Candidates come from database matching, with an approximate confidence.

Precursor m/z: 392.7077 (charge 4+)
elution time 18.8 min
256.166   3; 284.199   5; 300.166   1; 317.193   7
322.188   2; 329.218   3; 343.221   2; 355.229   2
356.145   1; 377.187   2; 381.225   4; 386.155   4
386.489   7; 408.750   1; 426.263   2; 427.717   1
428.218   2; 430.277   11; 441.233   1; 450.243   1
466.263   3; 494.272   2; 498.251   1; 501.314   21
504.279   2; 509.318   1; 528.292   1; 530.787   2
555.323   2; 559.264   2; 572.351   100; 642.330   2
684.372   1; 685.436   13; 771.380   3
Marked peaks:
m/z 381.225: y3
m/z 528.292: y4
m/z 642.330: y5
m/z 771.380: y6
m/z 329.218: b3
m/z 377.187: y6-H2O 2+
m/z 498.251: y8-H2O 2+
Sequence: KLSPEEIENFPHK
Certainty: highly likely, 90%
Mods: none
Chemical formula: C71H110N18O22
Theoretical neutral mass: 1566.8042 Da
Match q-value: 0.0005
Precursor neutral mass: 1566.802 Da
Order taken from the database: K1-S3, P4-I7, P11-K13
Likely co-fragmented peptide: VLAALAAR/2 at m/z 392.75, with b3 284.199, y3 317.193, y4 430.277, y5 501.314, y6 572.351, y7 685.436

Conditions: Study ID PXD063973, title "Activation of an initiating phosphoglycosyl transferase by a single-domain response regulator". organism=Myxococcus xanthus DK 1622. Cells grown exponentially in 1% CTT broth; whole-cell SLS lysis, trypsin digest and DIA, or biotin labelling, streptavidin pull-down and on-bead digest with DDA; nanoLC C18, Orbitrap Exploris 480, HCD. The protease used was trypsin. Setup: Orbitrap Exploris 480, HCD.